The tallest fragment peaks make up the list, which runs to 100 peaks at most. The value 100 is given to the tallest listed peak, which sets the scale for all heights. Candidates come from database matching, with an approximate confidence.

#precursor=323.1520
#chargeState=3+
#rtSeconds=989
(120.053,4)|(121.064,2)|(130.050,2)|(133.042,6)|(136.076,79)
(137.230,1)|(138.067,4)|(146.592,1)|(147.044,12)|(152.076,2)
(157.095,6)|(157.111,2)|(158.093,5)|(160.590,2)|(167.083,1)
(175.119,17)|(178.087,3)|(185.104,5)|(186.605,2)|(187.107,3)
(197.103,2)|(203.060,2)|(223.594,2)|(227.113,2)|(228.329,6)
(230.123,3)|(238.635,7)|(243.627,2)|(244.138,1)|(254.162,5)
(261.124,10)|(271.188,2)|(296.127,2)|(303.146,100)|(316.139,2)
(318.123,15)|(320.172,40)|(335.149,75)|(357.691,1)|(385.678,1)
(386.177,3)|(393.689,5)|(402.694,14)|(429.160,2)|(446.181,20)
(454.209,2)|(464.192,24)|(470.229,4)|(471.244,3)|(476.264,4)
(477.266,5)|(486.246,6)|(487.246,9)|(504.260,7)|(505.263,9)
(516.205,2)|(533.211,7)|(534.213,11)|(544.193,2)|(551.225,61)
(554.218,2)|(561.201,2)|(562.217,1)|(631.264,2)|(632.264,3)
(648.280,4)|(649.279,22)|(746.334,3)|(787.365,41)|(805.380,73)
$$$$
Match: YRPSEC[Carbamidomethyl]R
Estimated confidence: 0.99
Modifications: carbamidomethylation on C6
Chemical formula: C39H62N14O13S
Calculated monoisotopic mass: 966.4341 Da
Precursor mass error: +0.0 ppm
Matched intensity: 69%
Backbone bonds with an ion: 6 of 6
From protein: PilA1 (pilA1, D4P8A2)
Residues: 143-149
Order not shown by the fragments: none
Matched peaks: 175.119: y1; 335.149: y2; 464.192: y3; 551.225: y4; 648.280: y5; 402.694: y6 2+; 320.172: b2; 160.590: b2 2+; 504.260: b4; 158.093: y1-NH3; 318.123: y2-NH3; 446.181: y3-H2O; 223.594: y3-H2O 2+; 533.211: y4-H2O; 787.365: y6-NH3; 393.689: y6-H2O 2+; 303.146: b2-NH3; 152.076: b2-NH3 2+; 486.246: b4-H2O; 243.627: b4-H2O 2+; 476.264: a4; 254.162: internal-RP; 133.042: imm C(cam); 136.076: imm Y

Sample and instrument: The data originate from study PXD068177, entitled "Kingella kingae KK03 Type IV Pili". In terms of species, the sample is from Kingella kingae PYKK081. Recorded for this sample: strain: KK03; genotype: wild type; material: purified type IV pili; medium: chocolate agar. Protease for the digest: trypsin. Analysis was carried out on Orbitrap Exploris 480.